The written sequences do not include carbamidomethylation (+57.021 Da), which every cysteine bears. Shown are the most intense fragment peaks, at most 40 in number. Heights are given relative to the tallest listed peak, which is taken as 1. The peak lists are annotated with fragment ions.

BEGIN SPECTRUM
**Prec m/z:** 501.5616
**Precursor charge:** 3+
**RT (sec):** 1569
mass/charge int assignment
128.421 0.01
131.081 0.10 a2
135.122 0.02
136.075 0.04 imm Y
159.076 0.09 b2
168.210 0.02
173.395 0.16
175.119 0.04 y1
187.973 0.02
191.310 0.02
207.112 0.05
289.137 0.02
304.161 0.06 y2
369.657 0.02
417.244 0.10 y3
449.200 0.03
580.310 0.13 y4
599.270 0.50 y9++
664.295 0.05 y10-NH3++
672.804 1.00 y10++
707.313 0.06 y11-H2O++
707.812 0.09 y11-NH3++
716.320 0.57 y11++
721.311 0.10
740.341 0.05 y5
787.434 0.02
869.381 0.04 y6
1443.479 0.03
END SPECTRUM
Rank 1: ASFGRDECYLER
Match probability: 0.99
Alternatives: none close
Modifications: only the fixed ones
Monoisotopic mass: 1501.6620 Da
Precursor mass error: +0.7 ppm
Matched intensity: 85%
Bonds covered: 9 of 11
Protein: biotin carboxylase (accA1, A0A0D8FYI1)
Measured neutral mass: 1501.663 Da
Termini: one end was not made by the enzyme
Order taken from the database: G4-D6

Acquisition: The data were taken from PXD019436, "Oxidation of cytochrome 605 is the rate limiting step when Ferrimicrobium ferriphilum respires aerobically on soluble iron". Taxonomy: Ferrimicrobium acidiphilum DSM 19497. Recorded for this sample: run type: fraction series; strain: DSM 19497; material: cells; fraction: basic reverse phase fraction 04. Proteins were proteolysed with trypsin. Fragment spectra were generated by HCD and measured on Orbitrap Fusion.